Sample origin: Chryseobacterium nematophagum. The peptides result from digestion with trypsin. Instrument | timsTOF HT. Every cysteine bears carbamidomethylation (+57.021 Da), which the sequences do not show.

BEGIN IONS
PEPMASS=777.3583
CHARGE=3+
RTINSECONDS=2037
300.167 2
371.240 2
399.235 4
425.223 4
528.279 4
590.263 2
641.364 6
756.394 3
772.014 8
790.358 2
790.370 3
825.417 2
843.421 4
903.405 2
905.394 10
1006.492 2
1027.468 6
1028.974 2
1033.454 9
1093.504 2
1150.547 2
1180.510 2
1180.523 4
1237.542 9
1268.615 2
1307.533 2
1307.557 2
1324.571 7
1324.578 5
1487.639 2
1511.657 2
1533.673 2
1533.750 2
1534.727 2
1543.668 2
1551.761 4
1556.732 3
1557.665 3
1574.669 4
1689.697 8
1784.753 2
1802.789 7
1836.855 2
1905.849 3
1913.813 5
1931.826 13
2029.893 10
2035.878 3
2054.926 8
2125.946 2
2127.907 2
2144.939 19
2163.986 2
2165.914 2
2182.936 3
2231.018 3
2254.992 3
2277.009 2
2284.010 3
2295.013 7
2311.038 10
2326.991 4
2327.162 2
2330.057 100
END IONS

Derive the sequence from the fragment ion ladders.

The precursor, m/z 777.3583 with charge state 3+, has neutral mass 2329.053 Da.

From a start of water plus a proton (19.018), the y ions read from the C-terminal end:
y 425.223: +406.205 = a stretch of undetermined residues
y 790.370: +365.147 = a stretch of undetermined residues
y 905.394: +115.024 = D
y 1033.454: +128.060 = Q
y 1180.523: +147.069 = F
y 1237.542: +57.019 = G
y 1324.571: +87.029 = S
y 1487.639: +163.068 = Y
y 1574.669: +87.030 = S
y 1689.697: +115.028 = D
y 1802.789: +113.092 = L/I
y 1931.826: +129.037 = E
y 2144.939: +213.113 = a mass that would fit G + R, or N + V
From the last y ion to the whole peptide (MH+): 185.12 = a mass that would fit G + K

b ladder as read from the N-terminus, with a proton (1.007) as the base:
b 300.167: +299.160 = a mass that would fit L/I + W
b 399.235: +99.068 = V
b 528.279: +129.044 = E
b 641.364: +113.085 = L/I
b 756.394: +115.030 = D
b 843.421: +87.027 = S
b 1006.492: +163.071 = Y
b 1150.547: +144.055 = a mass that would fit G + S
b 1905.849: +755.302 = a stretch of undetermined residues
Gap from the last b ion to MH+ - H2O: 406.20 = a stretch of undetermined residues

Between the cleavages of b 300.167 and y 2144.939, by the precursor mass: 114.04 = N

Together the steps give [185.12 Da]NVELDSYSGFQD[365.147 Da][406.205 Da], with each open stretch written as its mass. Any L could be I.

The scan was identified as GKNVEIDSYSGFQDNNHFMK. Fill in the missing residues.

185.12 Da is GK, whose residues add up to 185.116.
365.147 Da is NNH, whose residues add up to 365.145.
406.205 Da is FMK, whose residues add up to 406.204.
The peptide's calculated mass is 2329.043 Da.

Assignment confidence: high
Fragment assignments:
ion	m/z
b3	300.167
a4	371.240
b4	399.235
y3	425.223
b5	528.279
b6	641.364
b7	756.394
y6	790.370
b8-H2O	825.417
b8	843.421
y7	905.394
b9	1006.492
y8	1033.454
b11	1150.547
y9	1180.523
y10	1237.542
y11-NH3	1307.557
y11	1324.571
y12	1487.639
y13	1574.669
y14	1689.697
y15	1802.789
b17	1905.849
y16-H2O	1913.813
y16	1931.826
b18-NH3	2035.878
y18-NH3	2127.907
y18	2144.939
p	2330.057